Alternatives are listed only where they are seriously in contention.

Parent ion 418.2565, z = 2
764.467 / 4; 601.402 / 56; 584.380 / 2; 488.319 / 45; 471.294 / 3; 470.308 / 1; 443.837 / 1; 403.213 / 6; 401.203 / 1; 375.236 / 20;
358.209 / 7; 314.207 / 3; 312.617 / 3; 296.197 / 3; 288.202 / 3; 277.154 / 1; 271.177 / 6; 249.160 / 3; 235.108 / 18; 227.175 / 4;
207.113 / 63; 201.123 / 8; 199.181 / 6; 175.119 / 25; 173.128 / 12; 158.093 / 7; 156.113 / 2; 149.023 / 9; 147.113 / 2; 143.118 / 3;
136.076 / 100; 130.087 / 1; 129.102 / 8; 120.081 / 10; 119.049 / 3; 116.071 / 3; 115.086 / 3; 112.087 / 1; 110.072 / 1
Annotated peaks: 112.087 [R-NH3 immonium]; 136.076 [Y immonium]; 158.093 [y1-NH3]; 173.128 [int LS-CO]; 175.119 [y1]; 199.181 [int LL-CO]; 201.123 [int LS]; 207.113 [a2]; 227.175 [int LL]; 235.108 [b2]; 249.160 [int YL-CO]; 271.177 [y2-NH3]; 277.154 [int YL]; 288.202 [y2]; 296.197 [int LLS-H2O]; 314.207 [int LLS]; 358.209 [y3-NH3]; 375.236 [y3]; 470.308 [y4-H2O]; 471.294 [y4-NH3]; 488.319 [y4]; 584.380 [y5-NH3]; 601.402 [y5]; 764.467 [y6]
Possible sequences:
1) AYLLSIR - almost certain
Molecular formula: C39H66N10O10
Calculated monoisotopic mass: 834.4963 Da
Error: +2.5 ppm
Share of listed intensity explained: 88%
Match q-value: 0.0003
Measured neutral mass: 834.498 Da
Order not shown by the fragments: none

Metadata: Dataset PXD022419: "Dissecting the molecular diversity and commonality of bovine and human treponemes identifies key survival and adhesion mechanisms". The sample: material: cell pellet. Cleaved with trypsin. Spectra from Q Exactive.